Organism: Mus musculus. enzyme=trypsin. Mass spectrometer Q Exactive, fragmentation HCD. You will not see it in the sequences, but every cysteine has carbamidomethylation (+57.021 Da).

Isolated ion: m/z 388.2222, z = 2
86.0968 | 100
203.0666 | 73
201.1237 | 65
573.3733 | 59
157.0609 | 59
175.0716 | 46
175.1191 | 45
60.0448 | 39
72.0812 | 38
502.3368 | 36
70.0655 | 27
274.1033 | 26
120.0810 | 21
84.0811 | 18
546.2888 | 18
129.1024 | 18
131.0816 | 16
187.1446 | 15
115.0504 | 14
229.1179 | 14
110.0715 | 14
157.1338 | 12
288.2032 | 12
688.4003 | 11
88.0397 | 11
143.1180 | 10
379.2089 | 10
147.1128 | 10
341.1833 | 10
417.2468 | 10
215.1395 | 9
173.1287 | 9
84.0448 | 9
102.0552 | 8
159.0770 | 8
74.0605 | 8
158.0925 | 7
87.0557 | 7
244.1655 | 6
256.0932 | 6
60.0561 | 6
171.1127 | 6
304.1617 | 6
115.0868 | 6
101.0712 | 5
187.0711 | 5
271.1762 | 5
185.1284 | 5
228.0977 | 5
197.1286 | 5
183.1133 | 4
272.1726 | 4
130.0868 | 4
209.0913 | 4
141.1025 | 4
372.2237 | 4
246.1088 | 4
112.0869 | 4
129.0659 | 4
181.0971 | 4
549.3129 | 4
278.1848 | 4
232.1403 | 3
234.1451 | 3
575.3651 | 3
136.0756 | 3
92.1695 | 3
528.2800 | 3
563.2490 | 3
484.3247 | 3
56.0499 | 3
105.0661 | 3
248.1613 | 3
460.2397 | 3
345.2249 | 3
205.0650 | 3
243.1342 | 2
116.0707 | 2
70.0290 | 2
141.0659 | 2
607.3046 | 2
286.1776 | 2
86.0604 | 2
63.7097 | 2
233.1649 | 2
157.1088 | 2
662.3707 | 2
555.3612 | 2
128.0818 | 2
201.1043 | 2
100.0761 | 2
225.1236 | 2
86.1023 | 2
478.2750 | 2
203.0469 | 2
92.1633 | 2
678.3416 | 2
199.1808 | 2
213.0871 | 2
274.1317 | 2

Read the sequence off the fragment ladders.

Precursor at m/z 388.2222 and 2+, hence neutral mass 774.430 Da.

The y ions, taken from the C-terminus, build up from water plus a proton (19.018):
y1 175.1191: +156.1013 = R
y2 288.2032: +113.0841 = L/I
y4 502.3368: +214.1336 = perhaps L/I + T (order unknown)
y5 573.3733: +71.0365 = A
y6 688.4003: +115.0270 = D
End of the y ladder to MH+: 87.04 = S

b-ion series, N-terminus onward, starting at 1.007 (a proton):
b2 203.0666: +202.0593 = perhaps A + M, or D + S (order unknown)
b3 274.1033: +71.0367 = A

What the steps support is SDA<214.1336>LR; they leave the rest open. Leu and Ile weigh the same, so both are written L.

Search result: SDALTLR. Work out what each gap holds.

214.1336 = LT (calculated 214.132)
The whole peptide comes to 774.424 Da, against 774.430 measured.

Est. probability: 0.99
Labelled peaks: 60.0448: a1+ | 74.0605: imm T | 86.0968: imm L/I | 88.0397: imm D | 112.0869: imm R-NH3 | 157.1088: y1-H2O+ | 157.1338: int(AL-CO) | 158.0925: y1-NH3+ | 159.0770: int(DA-CO) | 175.0716: a2+ | 175.1191: y1+ | 185.1284: int(AL) | 187.0711: int(DA) | 187.1446: int(LT-CO) | 197.1286: int(LT-H2O) | 203.0666: b2+ | 215.1395: int(LT) | 246.1088: a3+ | 256.0932: b3-H2O+ | 271.1762: y2-NH3+ | 274.1033: b3+ | 278.1848: y5-H2O++ | 286.1776: int(ALT) | 288.2032: y2+ | 372.2237: y3-NH3+ | 484.3247: y4-H2O+ | 502.3368: y4+ | 555.3612: y5-H2O+ | 573.3733: y5+ | 688.4003: y6+